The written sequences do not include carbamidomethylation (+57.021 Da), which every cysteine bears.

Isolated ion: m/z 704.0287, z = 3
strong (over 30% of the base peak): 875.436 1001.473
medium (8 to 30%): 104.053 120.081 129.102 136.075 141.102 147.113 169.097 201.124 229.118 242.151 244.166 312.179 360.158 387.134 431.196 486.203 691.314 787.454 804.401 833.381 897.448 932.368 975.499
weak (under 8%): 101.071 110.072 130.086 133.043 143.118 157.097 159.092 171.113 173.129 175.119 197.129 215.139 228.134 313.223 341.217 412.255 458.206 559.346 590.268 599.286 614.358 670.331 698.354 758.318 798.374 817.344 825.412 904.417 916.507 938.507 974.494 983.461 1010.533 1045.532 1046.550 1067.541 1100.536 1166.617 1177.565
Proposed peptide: no peptide assigned
Measured neutral mass: 2109.064 Da

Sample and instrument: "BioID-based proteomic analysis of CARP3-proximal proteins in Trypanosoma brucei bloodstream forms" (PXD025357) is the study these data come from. Organism: Trypanosoma brucei. Conditions of this sample: material: cells; time: bloodstream form. Peptides were produced with trypsin as the protease. MS/MS acquired on Q Exactive. Charge deconvolution was applied to those fragments whose charge was readable.